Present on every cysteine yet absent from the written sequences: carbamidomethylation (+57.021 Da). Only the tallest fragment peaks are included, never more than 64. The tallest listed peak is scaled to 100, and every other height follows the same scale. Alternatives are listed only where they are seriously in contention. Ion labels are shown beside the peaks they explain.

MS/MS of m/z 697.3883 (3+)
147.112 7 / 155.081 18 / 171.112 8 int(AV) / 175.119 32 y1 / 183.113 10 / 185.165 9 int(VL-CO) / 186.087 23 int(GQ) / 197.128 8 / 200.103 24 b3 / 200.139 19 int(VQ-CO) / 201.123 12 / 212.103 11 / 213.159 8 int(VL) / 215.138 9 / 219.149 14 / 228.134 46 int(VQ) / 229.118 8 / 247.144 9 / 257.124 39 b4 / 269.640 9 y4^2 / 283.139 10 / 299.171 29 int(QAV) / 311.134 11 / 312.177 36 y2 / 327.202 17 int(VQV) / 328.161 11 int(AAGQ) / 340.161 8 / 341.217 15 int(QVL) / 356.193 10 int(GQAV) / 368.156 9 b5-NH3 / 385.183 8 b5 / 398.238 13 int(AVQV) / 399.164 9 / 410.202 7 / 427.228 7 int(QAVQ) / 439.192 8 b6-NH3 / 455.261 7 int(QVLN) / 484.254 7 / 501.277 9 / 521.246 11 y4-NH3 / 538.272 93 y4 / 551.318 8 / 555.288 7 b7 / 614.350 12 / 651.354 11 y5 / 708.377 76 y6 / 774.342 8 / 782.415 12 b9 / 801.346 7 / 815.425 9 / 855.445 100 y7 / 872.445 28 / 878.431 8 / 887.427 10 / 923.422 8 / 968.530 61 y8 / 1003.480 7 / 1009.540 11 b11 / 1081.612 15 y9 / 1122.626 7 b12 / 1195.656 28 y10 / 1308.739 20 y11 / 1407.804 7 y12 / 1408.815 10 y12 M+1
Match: GAAGQAVQVLNILFGLPEHR
ID confidence: 99%
Intensity explained: 76%
Bonds covered: 15 of 19
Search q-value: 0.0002
Protein match: N-acetyl-gamma-glutamyl-phosphate reductase (argC, A3DGK5)
Residues the ladder does not order: G1-A3, A6-V7, P17-E18

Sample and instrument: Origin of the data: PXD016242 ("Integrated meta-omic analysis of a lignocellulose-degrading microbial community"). Sample conditions: organism: SEM1b microbial consortium (Ruminiclostridium thermocellum, Coprothermobacter proteolyticus, Methanothermobacter thermautotrophicus and others); material: cells from culture; medium: spruce cellulose medium; time: 18 h. The protein sample was treated with trypsin for digestion. Instrument = Q Exactive; fragmentation = HCD.